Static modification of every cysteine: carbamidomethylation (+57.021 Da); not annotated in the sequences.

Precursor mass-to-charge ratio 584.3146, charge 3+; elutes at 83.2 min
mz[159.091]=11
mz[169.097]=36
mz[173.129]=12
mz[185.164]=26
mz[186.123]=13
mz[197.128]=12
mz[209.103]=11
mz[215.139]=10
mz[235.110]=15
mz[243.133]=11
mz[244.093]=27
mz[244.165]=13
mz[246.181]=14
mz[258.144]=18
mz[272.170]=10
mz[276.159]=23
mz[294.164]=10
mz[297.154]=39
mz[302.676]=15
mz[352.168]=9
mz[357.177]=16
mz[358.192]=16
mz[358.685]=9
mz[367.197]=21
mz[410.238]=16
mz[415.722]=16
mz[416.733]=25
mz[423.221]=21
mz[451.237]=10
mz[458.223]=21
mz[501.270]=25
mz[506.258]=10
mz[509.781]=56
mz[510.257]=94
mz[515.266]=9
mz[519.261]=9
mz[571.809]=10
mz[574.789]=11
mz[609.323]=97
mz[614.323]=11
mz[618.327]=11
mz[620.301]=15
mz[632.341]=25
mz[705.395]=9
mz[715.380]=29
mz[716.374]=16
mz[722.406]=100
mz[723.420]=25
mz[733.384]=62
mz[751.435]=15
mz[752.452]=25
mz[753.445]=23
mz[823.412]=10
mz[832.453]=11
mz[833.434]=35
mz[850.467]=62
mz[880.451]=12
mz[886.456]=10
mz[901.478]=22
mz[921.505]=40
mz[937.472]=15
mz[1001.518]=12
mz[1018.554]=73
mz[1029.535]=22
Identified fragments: 276.16 [y2 +EK]; 423.22 [y3 +F]; 510.26 [y4 +S]; 609.32 [y5 +V]; 722.41 [y6 +L]; 850.47 [y7 +Q]; 921.51 [y8 +A]; 1018.55 [y9 +P]; 509.78 [y9++]; 519.26 [b4]; 632.34 [b5 +L]; 733.38 [b6 +T]; 367.20 [b6++]; 415.72 [b7++ +P]; 901.48 [b8 +A]; 451.24 [b8++]; 1029.54 [b9 +Q]; 515.27 [b9++]; 571.81 [b10++ +L]; 258.14 [y2-H2O]; 832.45 [y7-H2O]; 833.43 [y7-NH3]; 416.73 [y7-H2O++]; 1001.52 [y9-NH3]; 501.27 [y9-NH3++]; 614.32 [b5-H2O]; 715.38 [b6-H2O]; 358.19 [b6-H2O++]; 358.69 [b6-NH3++]; 506.26 [b9-H2O++]; 705.40 [a6]; 169.10 [PA internal]; 197.13 [LT-H2O internal]; 215.14 [LT internal]; 244.09 [DQ internal]; 297.15 [PAQ internal]; 357.18 [DQL internal]; 410.24 [PAQL internal]; 458.22 [DQLT internal]
ID: FKDQLTPAQLVSFEK, very high
Modifications: none
Chemical formula: C81H127N19O24
Calculated monoisotopic mass: 1749.9301 Da
Error: -4.7 ppm
Explained intensity: 76%
Bonds covered: 10 of 14
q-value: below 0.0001
Neutral mass: 1749.922 Da

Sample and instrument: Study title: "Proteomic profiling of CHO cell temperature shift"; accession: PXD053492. The sample was prepared from Cricetulus griseus. Experimental condition: strain: CHO-K1 (monoclonal antibody producing); material: cells; medium: SFM-II; treatment: 37 °C (no shift). Digestion was done with trypsin. The mass spectrometer used was Orbitrap Eclipse, with HCD as the fragmentation method.